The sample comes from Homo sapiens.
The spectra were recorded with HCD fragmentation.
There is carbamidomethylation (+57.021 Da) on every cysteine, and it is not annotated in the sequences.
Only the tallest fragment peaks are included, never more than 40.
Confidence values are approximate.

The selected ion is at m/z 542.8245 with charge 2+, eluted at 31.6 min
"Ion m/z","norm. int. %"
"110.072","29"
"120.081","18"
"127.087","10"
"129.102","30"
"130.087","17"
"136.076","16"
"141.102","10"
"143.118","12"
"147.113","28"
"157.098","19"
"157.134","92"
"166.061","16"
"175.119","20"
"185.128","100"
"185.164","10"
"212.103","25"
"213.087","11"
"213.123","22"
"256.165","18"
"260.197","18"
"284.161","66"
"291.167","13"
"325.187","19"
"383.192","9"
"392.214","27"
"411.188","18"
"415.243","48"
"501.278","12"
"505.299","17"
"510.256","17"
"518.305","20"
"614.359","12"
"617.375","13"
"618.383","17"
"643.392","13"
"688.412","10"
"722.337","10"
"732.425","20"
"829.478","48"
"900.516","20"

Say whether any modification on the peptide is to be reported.
No modifications to list.

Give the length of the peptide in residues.
11 residues.

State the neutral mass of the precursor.
The calculation (m/z − 1.00728) × 2 returns 1083.634 Da.

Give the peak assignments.
y1: 147.113
y3: 291.167
y4: 392.214
y5: 505.299
y6: 618.383
y7: 732.425
y8: 829.478
y8++: 415.243
y9: 900.516
b2: 185.128
b3: 256.165
y1-H2O: 129.102
y1-NH3: 130.087
a2: 157.134
int. PN: 212.103
int. PNL: 325.187

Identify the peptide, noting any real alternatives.
1) ALAPNLLTSGK (99%)

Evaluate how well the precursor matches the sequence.
By calculation the m/z is 542.8217, which means an error of +5.2 ppm.